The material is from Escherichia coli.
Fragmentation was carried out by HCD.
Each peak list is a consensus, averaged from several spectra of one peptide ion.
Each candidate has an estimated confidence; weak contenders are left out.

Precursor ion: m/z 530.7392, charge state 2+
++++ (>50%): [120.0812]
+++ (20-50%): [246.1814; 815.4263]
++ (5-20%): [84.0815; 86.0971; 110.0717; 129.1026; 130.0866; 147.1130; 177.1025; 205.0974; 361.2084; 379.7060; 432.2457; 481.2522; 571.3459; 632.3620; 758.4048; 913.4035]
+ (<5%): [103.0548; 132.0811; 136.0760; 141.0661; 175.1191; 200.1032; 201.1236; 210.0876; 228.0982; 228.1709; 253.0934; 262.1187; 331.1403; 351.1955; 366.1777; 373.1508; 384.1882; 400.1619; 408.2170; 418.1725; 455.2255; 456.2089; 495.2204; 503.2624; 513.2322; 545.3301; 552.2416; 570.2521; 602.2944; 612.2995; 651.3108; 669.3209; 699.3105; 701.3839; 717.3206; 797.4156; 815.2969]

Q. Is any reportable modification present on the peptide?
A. Yes. Reportable: phosphorylation on S4.

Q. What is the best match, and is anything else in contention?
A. FGGS(+79.97)SLADVK
Reliability: high

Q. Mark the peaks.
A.
imm F: 120.0812
y(9)-H3PO4: 815.4263
y(2): 246.1814
y(1): 147.1130
y(8)-H3PO4: 758.4048
b(2): 205.0974
y(1)-H2O: 129.1026
a(2): 177.1025
imm L/I: 86.0971
y(1)-NH3: 130.0866
y(4): 432.2457
imm K-NH3: 84.0815
y(8)-H3PO4++: 379.7060
y(9): 913.4035
y(6): 632.3620
y(3): 361.2084
y(7)-H3PO4: 701.3839
b(8)-H3PO4: 717.3206
y(5): 545.3301
b(4)-H3PO4: 331.1403
b(3): 262.1187
y(2)-H2O: 228.1709
y(9)-H3PO4++: 408.2170
y(7)-H3PO4++: 351.1955
b(7)-H3PO4: 602.2944
b(5)-H3PO4: 418.1725
internal SL: 201.1236
b(8): 815.2969

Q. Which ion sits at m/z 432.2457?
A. Peak at m/z 432.2457, assigned y(4): the last 4 residues (ADVK), charge 1+.

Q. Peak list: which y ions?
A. y1, y2, y3, y4, y5, y6 and y9.

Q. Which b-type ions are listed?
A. b2, b3 and b8.